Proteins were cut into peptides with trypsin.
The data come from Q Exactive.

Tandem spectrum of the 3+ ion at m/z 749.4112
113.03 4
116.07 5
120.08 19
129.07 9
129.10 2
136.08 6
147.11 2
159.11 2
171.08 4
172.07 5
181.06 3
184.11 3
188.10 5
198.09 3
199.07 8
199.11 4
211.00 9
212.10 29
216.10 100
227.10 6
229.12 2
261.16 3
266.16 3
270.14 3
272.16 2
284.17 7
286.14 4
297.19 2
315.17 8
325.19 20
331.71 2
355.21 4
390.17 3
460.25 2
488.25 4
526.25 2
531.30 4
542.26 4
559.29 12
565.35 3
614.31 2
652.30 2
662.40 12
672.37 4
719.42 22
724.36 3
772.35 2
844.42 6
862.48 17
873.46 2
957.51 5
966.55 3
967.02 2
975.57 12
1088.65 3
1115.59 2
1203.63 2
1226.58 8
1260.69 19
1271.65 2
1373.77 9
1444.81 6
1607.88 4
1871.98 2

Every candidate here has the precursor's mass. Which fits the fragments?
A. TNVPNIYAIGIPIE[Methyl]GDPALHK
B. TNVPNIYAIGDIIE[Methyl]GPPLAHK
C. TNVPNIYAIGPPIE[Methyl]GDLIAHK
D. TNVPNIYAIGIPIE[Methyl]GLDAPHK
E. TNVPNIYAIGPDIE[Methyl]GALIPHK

Candidate B. The b and y ions that match come to 12 for A, 20 for B, 12 for C, 11 for D and 11 for E.

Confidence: probable
Fragment matches: 129.10 y1-H2O; 136.08 imm. Y; 147.11 y1; 184.11 int PN-CO; 188.10 a2; 198.09 b2-H2O; 199.07 b2-NH3; 212.10 int PN; 216.10 b2; 229.12 int DI; 266.16 y2-H2O; 284.17 y2; 286.14 int IGD; 315.17 b3; 325.19 int PNI; 331.71 y6^2+; 355.21 y3; 488.25 int PNIY; 526.25 b5; 559.29 int PNIYA; 565.35 y5; 662.40 y6; 672.37 int PNIYAI; 719.42 y7; 862.48 y8; 873.46 b8; 957.51 y18-H2O^2+; 966.55 y18^2+; 975.57 y9; 1088.65 y10; 1260.69 y12; 1271.65 b12; 1373.77 y13; 1444.81 y14; 1607.88 y15